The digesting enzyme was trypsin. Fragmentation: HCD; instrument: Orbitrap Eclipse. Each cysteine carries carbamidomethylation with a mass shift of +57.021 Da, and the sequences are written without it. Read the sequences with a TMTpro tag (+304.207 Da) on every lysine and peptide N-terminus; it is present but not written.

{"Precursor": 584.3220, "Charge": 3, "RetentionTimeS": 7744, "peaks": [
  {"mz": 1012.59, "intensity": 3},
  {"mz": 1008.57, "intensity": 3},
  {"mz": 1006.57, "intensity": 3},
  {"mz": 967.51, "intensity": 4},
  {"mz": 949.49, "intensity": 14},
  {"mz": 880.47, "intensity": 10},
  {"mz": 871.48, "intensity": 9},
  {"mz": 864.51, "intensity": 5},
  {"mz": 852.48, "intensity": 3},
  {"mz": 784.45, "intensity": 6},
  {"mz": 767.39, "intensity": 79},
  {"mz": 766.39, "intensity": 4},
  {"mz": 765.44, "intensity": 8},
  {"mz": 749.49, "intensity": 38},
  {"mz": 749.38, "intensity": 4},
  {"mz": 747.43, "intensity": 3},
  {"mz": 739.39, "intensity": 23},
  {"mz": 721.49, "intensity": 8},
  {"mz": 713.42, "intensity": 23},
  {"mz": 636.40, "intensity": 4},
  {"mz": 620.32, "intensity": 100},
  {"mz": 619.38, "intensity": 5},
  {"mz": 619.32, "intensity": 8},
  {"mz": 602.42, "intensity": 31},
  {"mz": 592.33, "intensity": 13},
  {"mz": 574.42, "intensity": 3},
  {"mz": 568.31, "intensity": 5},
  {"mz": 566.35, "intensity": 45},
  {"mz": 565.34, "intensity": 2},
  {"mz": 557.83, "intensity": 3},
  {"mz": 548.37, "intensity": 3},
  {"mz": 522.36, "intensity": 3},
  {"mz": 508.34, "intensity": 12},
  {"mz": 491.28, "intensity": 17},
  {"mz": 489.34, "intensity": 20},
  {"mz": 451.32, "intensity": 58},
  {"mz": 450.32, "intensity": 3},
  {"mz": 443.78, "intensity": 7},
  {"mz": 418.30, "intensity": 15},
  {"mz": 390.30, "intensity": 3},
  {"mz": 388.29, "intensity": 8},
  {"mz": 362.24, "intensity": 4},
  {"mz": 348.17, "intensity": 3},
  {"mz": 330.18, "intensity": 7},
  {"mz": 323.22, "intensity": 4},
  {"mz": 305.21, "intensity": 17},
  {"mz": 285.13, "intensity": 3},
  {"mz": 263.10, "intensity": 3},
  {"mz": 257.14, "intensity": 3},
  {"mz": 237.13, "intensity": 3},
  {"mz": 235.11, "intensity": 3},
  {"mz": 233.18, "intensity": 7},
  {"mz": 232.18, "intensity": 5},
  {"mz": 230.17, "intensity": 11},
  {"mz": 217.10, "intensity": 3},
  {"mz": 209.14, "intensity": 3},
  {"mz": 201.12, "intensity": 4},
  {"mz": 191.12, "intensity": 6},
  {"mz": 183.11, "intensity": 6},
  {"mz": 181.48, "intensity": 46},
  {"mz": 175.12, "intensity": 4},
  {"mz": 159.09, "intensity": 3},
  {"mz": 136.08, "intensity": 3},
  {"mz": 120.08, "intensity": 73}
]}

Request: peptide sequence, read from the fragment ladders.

Precursor at m/z 584.3220 and 3+, hence neutral mass 1749.944 Da.

From a start of water plus a proton (19.018), the y ions read from the C-terminal end:
y1 451.32: +432.30 = K(+304.21)
y2 566.35: +115.03 = D
y3 713.42: +147.07 = F
y4 784.45: +71.03 = A
y5 871.48: +87.03 = S
Difference between MH+ and the last y ion: 879.47 = a gap (residues unknown)

From the N-terminus, the b series, with one proton (1.007) as its origin:
b1 362.24: +361.23 = G with the terminal +304.21
b2 491.28: +129.04 = E
b3 620.32: +129.04 = E
b4 767.39: +147.07 = F
b5 880.47: +113.08 = L/I
b6 967.51: +87.04 = S

GEEFLSAFDK is the matched peptide, and its calculated mass is 1749.943 Da. Note that the steps do not separate L from I.

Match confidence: 0.99
Labelled peaks: 451.32 = y1, 566.35 = y2, 713.42 = y3, 784.45 = y4, 871.48 = y5, 362.24 = b1, 491.28 = b2, 620.32 = b3, 767.39 = b4, 880.47 = b5, 967.51 = b6, 749.38 = b4-H2O, 949.49 = b6-H2O, 592.33 = a3, 739.39 = a4, 852.48 = a5, 183.11 = internal LS-H2O, 201.12 = internal LS, 235.11 = internal FD-CO, 263.10 = internal FD, 120.08 = immonium F, 305.21 = whole tag